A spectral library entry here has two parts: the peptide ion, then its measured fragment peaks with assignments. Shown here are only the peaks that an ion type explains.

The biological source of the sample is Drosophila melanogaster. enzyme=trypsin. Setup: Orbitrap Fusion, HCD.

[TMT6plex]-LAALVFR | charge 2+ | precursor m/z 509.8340
112.0870 Th / 129 immonium R-NH3
120.0807 Th / 615 immonium F
158.0923 Th / 198 y1-NH3+
175.1187 Th / 786 y1+
185.1284 Th / 124 int. AL
230.1700 Th / 561 tag ion
256.1650 Th / 281 int. AAL
305.1609 Th / 198 y2-NH3+
315.2591 Th / 119 a1+
322.1882 Th / 69 y2+
343.2542 Th / 252 b1+
404.2288 Th / 65 y3-NH3+
414.2914 Th / 345 b2+
421.2559 Th / 72 y3+
457.3329 Th / 75 a3+
485.3285 Th / 942 b3+
570.4195 Th / 124 a4+
598.4125 Th / 1000 b4+
605.3765 Th / 98 y5+
669.4885 Th / 106 a5+
676.4125 Th / 320 y6+
697.4804 Th / 252 b5+
Estimated probability: 99%

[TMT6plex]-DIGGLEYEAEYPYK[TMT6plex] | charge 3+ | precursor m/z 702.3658
136.0754 Th / 1000 immonium Y
173.0916 Th / 32 int. EA-CO
183.0761 Th / 24 int. EA-H2O
201.0865 Th / 71 int. EA
230.1694 Th / 207 tag ion
265.1176 Th / 78 int. EY-CO
275.1019 Th / 24 int. EY-H2O
293.1124 Th / 142 int. EY
318.6989 Th / 149 y3++
345.1962 Th / 107 b1+
376.2748 Th / 295 y1+
430.2854 Th / 36 a2+
458.2805 Th / 64 b2+
515.3018 Th / 40 b3+
539.3381 Th / 280 y2+
572.3232 Th / 246 b4+
636.3907 Th / 720 y3+
657.4124 Th / 90 a5+
685.4066 Th / 286 b5+
786.4543 Th / 96 a6+
799.4539 Th / 118 y4+
814.4493 Th / 868 b6+
928.4971 Th / 30 y5+
949.5172 Th / 49 a7+
977.5125 Th / 177 b7+
999.5318 Th / 29 y6+
1078.5586 Th / 31 a8+
1106.5544 Th / 151 b8+
1177.5912 Th / 65 b9+
1306.6334 Th / 64 b10+
Estimated probability: 99%